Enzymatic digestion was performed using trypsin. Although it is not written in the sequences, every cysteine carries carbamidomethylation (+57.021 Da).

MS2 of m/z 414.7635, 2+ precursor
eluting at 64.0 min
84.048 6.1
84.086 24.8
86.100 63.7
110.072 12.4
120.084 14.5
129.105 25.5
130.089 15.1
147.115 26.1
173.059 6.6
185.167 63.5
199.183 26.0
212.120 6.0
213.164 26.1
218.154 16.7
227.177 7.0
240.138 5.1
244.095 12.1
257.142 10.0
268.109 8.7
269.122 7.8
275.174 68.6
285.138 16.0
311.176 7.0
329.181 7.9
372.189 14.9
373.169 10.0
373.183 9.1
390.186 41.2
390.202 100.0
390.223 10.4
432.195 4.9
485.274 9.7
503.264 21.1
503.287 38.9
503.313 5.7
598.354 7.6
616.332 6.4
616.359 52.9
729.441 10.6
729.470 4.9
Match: VLIIN(+0.98)GAK
Confidence: almost certain, 99%
Mods: deamidation on N5
Elemental formula: C38H69N9O11
Mass error: +1.0 ppm
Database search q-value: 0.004
Measured neutral mass: 827.512 Da
Order not fixed by the main ion series: none
Peak annotations:
147.115 → y1
218.154 → y2
275.174 → y3
390.202 → y4
503.287 → y5
616.359 → y6
729.441 → y7
213.164 → b2
129.105 → y1-H2O
130.089 → y1-NH3
372.189 → y4-H2O
373.169 → y4-NH3
185.167 → a2
173.059 → internal N(+0.98)G
199.183 → internal LI-CO
227.177 → internal LI
244.095 → internal N(+0.98)GA
86.100 → immonium L/I